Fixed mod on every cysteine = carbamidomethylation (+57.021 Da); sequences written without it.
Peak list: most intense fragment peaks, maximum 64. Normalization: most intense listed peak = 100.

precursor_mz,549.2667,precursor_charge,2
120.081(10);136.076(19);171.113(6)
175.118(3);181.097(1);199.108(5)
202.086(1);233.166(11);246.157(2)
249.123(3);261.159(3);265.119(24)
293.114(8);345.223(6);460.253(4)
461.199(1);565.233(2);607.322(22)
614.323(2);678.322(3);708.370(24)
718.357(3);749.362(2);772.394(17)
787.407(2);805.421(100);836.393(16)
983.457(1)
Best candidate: YEPTFDVAR
Certainty: secure
Modifications: none
Chemical formula: C50H72N12O16
Calculated mass: 1096.5189 Da
Observed mass: 1096.519 Da
Stretches of unproven order: Y1-E2
Interpreted peaks: 120.081 is immonium F | 136.076 is immonium Y | 171.113 is internal VA | 175.118 is y1 | 181.097 is internal PT-18 | 199.108 is internal PT | 246.157 is y2 | 249.123 is internal TF | 265.119 is a2 | 293.114 is b2 | 345.223 is y3 | 460.253 is y4 | 607.322 is y5 | 708.370 is y6 | 787.407 is y7-18 | 805.421 is y7

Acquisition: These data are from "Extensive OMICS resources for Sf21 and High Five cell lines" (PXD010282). The study covers Spodoptera frugiperda and Trichoplusia ni. Sample details: strain: High Five; material: cells; extract: tryptic peptides, high pH reversed-phase prefractionated; method: MaxQuant Andromeda peak list, HCD FTMS. Digestion: trypsin. Where isotope peaks gave a fragment's charge, it was converted to its singly charged m/z.